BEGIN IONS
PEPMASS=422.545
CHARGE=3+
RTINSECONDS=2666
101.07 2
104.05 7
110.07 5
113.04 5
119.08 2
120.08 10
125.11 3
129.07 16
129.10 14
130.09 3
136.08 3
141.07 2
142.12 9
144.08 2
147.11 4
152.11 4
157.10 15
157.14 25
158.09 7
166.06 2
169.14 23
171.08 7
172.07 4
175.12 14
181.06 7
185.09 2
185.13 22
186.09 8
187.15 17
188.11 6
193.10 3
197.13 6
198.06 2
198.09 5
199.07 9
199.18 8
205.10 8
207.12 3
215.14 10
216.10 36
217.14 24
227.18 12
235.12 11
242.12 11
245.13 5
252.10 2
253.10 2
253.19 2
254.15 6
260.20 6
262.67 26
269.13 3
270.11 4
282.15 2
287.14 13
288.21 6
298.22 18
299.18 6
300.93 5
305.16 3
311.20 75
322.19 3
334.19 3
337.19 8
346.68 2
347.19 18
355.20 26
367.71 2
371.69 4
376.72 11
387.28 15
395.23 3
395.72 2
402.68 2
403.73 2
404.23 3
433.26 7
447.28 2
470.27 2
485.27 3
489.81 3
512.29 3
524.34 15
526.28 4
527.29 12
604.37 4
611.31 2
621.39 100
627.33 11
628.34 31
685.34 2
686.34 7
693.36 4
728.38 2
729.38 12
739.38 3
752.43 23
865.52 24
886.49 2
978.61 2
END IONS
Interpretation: TMM(ox)FNIHDLK 0.70; or TM(ox)MFNIHDLK 0.15
Source protein: Glycerol kinase (glpK, A0AAW8RBP6)
Residues: 189-198
Protein's organism: Carnobacterium divergens
Neutral mass: 1264.613 Da
Fragment matches for the leading candidate: 104.05 -> immonium M; 110.07 -> immonium H; 120.08 -> immonium F; 130.09 -> y1-NH3; 147.11 -> y1; 205.10 -> a2; 260.20 -> y2; 512.29 -> y4; 886.49 -> y7

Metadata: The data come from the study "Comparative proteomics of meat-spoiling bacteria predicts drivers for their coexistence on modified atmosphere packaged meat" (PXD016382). Experimental condition: material: bacterial cells; medium: meat simulation medium; time: exponential growth phase. Peptides were produced with trypsin as the protease. MS2 spectra: HCD, acquired on Q Exactive HF-X.